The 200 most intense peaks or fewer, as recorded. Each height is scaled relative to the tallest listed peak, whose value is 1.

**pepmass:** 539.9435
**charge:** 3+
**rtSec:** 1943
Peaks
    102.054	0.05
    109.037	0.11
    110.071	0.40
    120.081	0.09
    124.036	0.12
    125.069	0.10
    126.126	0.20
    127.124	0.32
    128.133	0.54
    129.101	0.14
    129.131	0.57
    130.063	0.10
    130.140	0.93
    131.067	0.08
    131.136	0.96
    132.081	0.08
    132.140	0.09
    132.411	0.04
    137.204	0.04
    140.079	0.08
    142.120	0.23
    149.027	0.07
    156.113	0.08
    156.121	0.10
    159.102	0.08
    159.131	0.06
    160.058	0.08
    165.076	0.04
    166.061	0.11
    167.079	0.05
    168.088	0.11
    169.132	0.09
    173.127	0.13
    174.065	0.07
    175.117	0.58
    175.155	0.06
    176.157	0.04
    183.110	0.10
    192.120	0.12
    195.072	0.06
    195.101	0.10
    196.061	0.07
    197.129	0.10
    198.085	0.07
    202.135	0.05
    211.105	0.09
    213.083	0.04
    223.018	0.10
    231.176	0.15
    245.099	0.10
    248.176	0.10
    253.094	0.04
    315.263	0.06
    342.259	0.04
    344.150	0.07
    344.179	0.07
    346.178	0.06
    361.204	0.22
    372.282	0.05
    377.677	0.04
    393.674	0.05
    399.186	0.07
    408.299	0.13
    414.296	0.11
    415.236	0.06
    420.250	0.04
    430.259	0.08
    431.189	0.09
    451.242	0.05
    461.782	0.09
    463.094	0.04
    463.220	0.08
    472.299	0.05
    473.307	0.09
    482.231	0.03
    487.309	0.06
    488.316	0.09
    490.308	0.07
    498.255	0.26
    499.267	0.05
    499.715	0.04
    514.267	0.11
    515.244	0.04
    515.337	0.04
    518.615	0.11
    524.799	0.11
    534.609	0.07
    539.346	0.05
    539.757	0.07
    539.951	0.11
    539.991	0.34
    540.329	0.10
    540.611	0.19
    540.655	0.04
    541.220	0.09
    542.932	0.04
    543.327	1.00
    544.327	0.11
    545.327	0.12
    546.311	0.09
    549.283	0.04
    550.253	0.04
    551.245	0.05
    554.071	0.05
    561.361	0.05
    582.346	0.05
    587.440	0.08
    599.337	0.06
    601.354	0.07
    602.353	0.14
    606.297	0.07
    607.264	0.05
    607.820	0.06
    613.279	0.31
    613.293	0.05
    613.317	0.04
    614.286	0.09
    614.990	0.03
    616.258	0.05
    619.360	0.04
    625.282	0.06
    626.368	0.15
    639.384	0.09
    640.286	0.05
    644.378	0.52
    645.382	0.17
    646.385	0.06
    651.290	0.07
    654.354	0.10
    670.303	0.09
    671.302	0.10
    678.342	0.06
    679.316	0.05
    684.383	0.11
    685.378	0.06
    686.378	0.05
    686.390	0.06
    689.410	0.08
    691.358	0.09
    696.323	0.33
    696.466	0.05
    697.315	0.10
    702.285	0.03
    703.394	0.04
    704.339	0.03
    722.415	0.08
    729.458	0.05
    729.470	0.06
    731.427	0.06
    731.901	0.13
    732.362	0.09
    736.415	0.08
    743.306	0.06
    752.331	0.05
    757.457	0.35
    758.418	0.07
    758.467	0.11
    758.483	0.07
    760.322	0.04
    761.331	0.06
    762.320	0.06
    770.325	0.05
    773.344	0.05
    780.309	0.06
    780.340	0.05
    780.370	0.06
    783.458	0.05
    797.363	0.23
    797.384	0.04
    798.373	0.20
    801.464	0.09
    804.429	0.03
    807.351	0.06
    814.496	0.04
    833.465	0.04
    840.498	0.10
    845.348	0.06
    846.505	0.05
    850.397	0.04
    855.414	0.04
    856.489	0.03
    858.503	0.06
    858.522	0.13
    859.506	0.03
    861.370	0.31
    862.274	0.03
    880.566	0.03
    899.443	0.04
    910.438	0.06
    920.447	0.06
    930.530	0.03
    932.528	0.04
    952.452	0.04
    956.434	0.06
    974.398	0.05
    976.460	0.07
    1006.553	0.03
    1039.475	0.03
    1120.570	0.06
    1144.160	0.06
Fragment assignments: 102.054 -> Imm-E; 110.071 -> Imm-H; 126.126 -> reporter ion; 127.124 -> reporter ion; 128.133 -> reporter ion; 129.131 -> reporter ion; 130.140 -> reporter ion; 131.136 -> reporter ion; 132.140 -> reporter ion 13C; 175.117 -> y1; 315.263 -> a1; 344.179 -> internal-ETL; 361.204 -> y2; 399.186 -> y6-CH4SO^2; 414.296 -> b2; 431.189 -> y6^2; 463.220 -> internal-TLTM(+15.99); 498.255 -> y3; 515.337 -> a3; 518.615 -> prec-CH4SO^3; 543.327 -> b3; 544.327 -> b3 13C; 613.279 -> y4; 614.286 -> y4 13C; 626.368 -> b4-H2O; 644.378 -> b4; 645.382 -> b4 13C; 646.385 -> b4 13C2; 696.323 -> y5-CH4SO; 729.470 -> a5; 743.306 -> y5-NH3; 757.457 -> b5; 760.322 -> y5; 797.363 -> y6-CH4SO; 798.373 -> y6-CH4SO 13C; 840.498 -> b6-H2O; 858.522 -> b6; 861.370 -> y6; 956.434 -> y7-H2O; 1120.570 -> b8
Candidate: (+229.16)-IAETLTM(+15.99)DHWR, probability 0.99
Molecular formula: C68[13C]4H113N18[15N]O21S
Precursor error: -6.0 ppm
Share of listed intensity explained: 47%
Bonds covered: 9 of 10
Residues the ladder does not order: I1-A2

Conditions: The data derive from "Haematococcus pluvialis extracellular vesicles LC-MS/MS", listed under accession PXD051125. Experimental condition: organism: Haematococcus pluvialis; material: extracellular vesicles from culture medium; treatment: high light (350 µmol/m2/s) and sodium acetate (45 mM) stress; extract: exosome protein extraction kit, tryptic peptides; method: TMT labelling, HPLC fractionation, LC-MS/MS. Digestion: trypsin.